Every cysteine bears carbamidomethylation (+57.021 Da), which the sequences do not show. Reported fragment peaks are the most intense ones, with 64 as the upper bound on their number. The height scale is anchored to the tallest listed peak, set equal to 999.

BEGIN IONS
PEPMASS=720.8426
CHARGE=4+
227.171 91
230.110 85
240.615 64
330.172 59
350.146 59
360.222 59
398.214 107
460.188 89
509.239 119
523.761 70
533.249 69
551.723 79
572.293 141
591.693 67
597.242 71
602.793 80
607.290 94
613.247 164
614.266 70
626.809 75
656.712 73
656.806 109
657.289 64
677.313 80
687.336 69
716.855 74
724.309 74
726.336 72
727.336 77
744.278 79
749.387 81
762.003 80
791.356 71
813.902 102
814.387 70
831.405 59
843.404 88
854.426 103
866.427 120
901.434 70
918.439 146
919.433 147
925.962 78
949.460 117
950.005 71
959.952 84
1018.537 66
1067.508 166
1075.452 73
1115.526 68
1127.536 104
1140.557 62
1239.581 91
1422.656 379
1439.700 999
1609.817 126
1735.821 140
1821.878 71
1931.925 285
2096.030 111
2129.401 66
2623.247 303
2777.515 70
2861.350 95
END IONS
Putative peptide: QEPGSNQEIKEFAAGYNVKFDMYSK
Confidence: weak, 60%
Peak labels:
m/z 918.439: y7
m/z 1422.656: y12
m/z 949.460: y16^2
m/z 2623.247: y23
m/z 230.110: a2

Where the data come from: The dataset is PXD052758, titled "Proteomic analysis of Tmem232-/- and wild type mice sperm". The specimen is from Mus musculus. The sample: material: sperm from caudal epididymis; time: 8 weeks old; multiplexed genotypes: Tmem232 knockout and wild type. Protein cleavage by trypsin. Tandem mass spectra were obtained on timsTOF Pro. Note that fragments of known charge are reported as if singly charged.